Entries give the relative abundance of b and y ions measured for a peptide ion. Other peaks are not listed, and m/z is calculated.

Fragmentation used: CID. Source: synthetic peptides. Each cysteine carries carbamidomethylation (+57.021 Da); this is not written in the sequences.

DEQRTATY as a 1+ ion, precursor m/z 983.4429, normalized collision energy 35
1. 868.416 100 <y7>
2. 739.373 93 <y6>
3. 529.237 8 <b4>
4. 802.369 7 <b7>
5. 611.315 3 <y5>
6. 630.284 3 <b5>
7. 701.321 3 <b6>
8. 373.135 1 <b3>

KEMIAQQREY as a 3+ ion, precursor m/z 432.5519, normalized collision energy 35
1. 595.283 100 <y4>
2. 557.787 94 <b9^2+>
3. 502.269 81 <b4>
4. 351.186 71 <b6^2+>
5. 573.307 64 <b5>
6. 467.225 44 <y3>
7. 362.175 40 <y5^2+>
8. 389.185 37 <b3>
9. 287.157 35 <b5^2+>
10. 415.215 34 <b7^2+>
11. 397.693 23 <y6^2+>
12. 182.081 21 <y1>
13. 723.342 21 <y5>
14. 493.266 16 <b8^2+>
15. 298.145 11 <y4^2+>
16. 701.365 8 <b6>
17. 311.124 4 <y2>
18. 519.755 4 <y8^2+>
19. 258.145 3 <b2>
20. 454.235 3 <y7^2+>
21. 251.638 2 <b4^2+>
22. 584.277 2 <y9^2+>

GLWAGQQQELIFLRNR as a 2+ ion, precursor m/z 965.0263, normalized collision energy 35
1. 936.516 100 <y15^2+>
2. 931.584 96 <y7>
3. 879.974 75 <y14^2+>
4. 1484.790 75 <b13>
5. 818.500 57 <y6>
6. 1754.934 50 <b15>
7. 705.415 43 <y5>
8. 1111.553 43 <b10>
9. 786.934 32 <y13^2+>
10. 428.229 21 <b4>
11. 741.368 21 <b7>
12. 998.469 21 <b9>
13. 1060.626 21 <y8>
14. 869.426 18 <b8>
15. 1188.685 18 <y9>
16. 1224.637 18 <b11>
17. 1640.891 18 <b14>
18. 357.192 14 <b3>
19. 613.309 14 <b6>
20. 722.905 14 <y11^2+>
21. 751.415 14 <y12^2+>
22. 820.949 14 <b14^2+>
23. 1371.706 14 <b12>
24. 530.817 11 <y8^2+>
25. 658.875 11 <y10^2+>
26. 1316.743 11 <y10>
27. 289.162 7 <y2>
28. 485.251 7 <b5>
29. 558.347 7 <y4>
30. 1501.823 7 <y12>
31. 1572.860 7 <y13>

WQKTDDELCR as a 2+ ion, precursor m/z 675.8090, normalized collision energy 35
1. 908.378 100 <y7>
2. 1036.473 90 <y8>
3. 518.740 51 <y8^2+>
4. 577.276 49 <y4>
5. 659.315 34 <b5>
6. 692.303 31 <y5>
7. 315.145 27 <b2>
8. 774.342 25 <b6>
9. 807.330 25 <y6>
10. 582.769 13 <y9^2+>
11. 448.234 11 <y3>
12. 544.288 10 <b4>
13. 588.753 10 <b9^2+>
14. 903.384 5 <b7>
15. 1176.499 5 <b9>
16. 335.150 4 <y2>
17. 443.240 4 <b3>
18. 454.693 4 <y7^2+>
19. 508.738 4 <b8^2+>
20. 387.674 2 <b6^2+>
21. 452.196 2 <b7^2+>
22. 1016.468 2 <b8>
23. 1164.531 2 <y9>
24. 330.161 1 <b5^2+>
25. 346.655 1 <y5^2+>